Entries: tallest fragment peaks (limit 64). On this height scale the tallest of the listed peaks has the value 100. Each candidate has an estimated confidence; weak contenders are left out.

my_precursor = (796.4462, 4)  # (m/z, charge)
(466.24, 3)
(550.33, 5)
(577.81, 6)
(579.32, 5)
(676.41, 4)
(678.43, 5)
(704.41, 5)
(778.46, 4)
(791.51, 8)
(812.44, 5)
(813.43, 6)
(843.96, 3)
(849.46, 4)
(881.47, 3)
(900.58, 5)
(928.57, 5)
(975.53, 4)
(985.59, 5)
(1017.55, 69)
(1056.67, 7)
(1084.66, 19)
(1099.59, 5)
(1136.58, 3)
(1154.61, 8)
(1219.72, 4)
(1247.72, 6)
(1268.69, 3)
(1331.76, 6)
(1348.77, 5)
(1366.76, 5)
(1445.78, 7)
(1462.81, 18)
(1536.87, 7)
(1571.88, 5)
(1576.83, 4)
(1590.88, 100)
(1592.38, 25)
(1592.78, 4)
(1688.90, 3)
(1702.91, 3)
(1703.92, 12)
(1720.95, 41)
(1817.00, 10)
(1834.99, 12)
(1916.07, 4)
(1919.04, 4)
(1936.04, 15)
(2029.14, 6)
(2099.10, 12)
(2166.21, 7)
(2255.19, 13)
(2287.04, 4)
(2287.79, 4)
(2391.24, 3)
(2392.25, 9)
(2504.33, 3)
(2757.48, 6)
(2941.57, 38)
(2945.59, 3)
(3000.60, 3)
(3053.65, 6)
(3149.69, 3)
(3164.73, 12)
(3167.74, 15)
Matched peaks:
577.81	y10^2+
678.43	b6
791.51	b7
812.44	y15^2+
843.96	b16-17^2+
849.46	y7
881.47	y24^3+
900.58	a8
928.57	b8
985.59	b9
1017.55	y9
1056.67	a10
1084.66	b10
1099.59	y20^2+
1154.61	y10
1219.72	a11
1247.72	b11
1268.69	b24-18^2+
1348.77	b12
1366.76	y12
1445.78	b13-17
1462.81	b13
1536.87	y14
1703.92	b16
1720.95	y16
1817.00	b17
1834.99	y17
1916.07	b18
1936.04	y18
2029.14	b19
2099.10	y19
2166.21	b20
2255.19	y21
2392.25	y22
2941.57	y27
Top hit: KLSVLHIHGVYTNPSGIVLHPAGYQNVLR
Certainty: 0.99
Lower-ranked matches: none
Formula: C146H232N42O38
Calculated monoisotopic mass: 3181.7513 Da
Mass error: +1.4 ppm
Matched intensity: 61%
Bonds covered: 18 of 28
Source protein: Protein FAM118B (Fam118b, Q8C569)
Organism: Mus musculus
Observed mass: 3181.756 Da
Order taken from the database: K1-L2, S3-L5, P21-A22, G23-R29

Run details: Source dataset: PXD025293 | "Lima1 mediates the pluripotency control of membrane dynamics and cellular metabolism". Taxon: Mus musculus. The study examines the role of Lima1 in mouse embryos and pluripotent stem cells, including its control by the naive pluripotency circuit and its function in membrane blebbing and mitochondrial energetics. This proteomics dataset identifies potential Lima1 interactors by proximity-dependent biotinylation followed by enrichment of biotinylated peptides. Conditions of this sample: treatment: proximity-dependent biotinylation of Lima1 interactors; extract: anti-biotin antibody enrichment of biotinylated peptides. The protein sample was treated with trypsin for digestion. The instrument in this experiment was timsTOF Pro. Fragment peaks have been charge-reduced to 1+ wherever their charge could be determined.